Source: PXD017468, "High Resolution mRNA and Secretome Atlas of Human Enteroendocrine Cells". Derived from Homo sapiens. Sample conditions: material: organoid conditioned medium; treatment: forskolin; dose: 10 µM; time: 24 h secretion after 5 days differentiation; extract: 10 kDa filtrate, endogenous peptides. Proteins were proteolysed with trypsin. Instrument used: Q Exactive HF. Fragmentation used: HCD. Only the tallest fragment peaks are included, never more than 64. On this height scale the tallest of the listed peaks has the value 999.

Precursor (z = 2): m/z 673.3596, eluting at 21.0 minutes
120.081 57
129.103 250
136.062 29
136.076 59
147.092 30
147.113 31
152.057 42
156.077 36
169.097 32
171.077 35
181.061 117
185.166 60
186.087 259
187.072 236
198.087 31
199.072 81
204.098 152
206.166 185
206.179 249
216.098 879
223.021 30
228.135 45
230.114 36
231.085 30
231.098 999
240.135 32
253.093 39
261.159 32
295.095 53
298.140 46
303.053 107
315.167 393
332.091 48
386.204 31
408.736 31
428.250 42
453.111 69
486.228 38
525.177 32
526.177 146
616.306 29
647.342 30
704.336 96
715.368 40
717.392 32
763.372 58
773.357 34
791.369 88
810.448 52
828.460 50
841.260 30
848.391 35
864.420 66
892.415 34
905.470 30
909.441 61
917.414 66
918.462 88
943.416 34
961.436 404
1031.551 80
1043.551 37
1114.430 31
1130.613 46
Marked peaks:
y2+ +QG	204.10
y7+	717.39
y9+ +SN	918.46
y10+ +I	1031.55
y11+ +V	1130.61
b2+ +SQ	216.10
b3+ +V	315.17
b4+ +I	428.25
b8+	828.46
b10+ +NT	1043.55
y2-H2O+	186.09
y2-NH3+	187.07
y4-H2O+	386.20
b2-H2O+	198.09
b2-NH3+	199.07
b3-NH3+	298.14
b8-H2O+	810.45
Call: SQVISNAKNTVQG (prob. 99%)
Modifications: none; Formula: C55H96N18O21; Precursor error: +3.6 ppm; Bonds covered: 7 of 12; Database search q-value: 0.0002; From protein: Heat shock 70 kDa protein 4 (HSPA4, P34932); Neutral mass: 1344.705 Da; Cleavage: one end was not made by the enzyme